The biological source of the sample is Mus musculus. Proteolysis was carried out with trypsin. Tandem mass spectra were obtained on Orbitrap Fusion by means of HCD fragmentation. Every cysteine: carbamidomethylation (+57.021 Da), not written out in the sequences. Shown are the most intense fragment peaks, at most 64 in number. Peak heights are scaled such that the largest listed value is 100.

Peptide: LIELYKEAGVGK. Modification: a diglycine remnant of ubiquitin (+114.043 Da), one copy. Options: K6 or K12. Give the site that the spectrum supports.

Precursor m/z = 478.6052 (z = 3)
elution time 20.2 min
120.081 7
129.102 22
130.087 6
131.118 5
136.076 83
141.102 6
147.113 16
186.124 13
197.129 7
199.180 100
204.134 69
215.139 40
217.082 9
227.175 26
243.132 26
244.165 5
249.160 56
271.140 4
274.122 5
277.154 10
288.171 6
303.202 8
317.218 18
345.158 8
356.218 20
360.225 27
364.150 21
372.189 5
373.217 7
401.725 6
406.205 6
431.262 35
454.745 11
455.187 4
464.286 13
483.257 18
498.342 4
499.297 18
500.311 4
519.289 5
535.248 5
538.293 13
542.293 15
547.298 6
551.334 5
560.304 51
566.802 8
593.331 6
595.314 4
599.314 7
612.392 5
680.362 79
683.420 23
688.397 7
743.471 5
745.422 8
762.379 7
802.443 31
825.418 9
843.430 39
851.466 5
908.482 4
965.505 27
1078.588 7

LIELYK[GG]EAGVGK, modified at K6. Ion(s) y2 at 204.134, y5 at 431.262 and y6 at 560.304: match for K6, no match for K12.

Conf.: 99%
Annotation: 129.102 [y1-H2O] | 130.087 [y1-NH3] | 136.076 [imm Y] | 147.113 [y1] | 186.124 [y2-H2O] | 199.180 [a2] | 204.134 [y2] | 215.139 [IE-CO internal] | 227.175 [b2] | 243.132 [IE internal] | 303.202 [y3] | 356.218 [b3] | 360.225 [y4] | 372.189 [K[GG]E internal] | 401.725 [y7^2+] | 431.262 [y5] | 483.257 [y8^2+] | 535.248 [YK[GG]E internal] | 542.293 [y6-H2O] | 560.304 [y6] | 595.314 [y10-H2O^2+] | 802.443 [y7] | 965.505 [y8] | 1078.588 [y9]
Likely also present: LYSEFLGK, 2+, precursor 478.76. Ions: 277.154 [b2] | 317.218 [y3] | 464.286 [y4] | 593.331 [y5] | 680.362 [y6] | 843.430 [y7]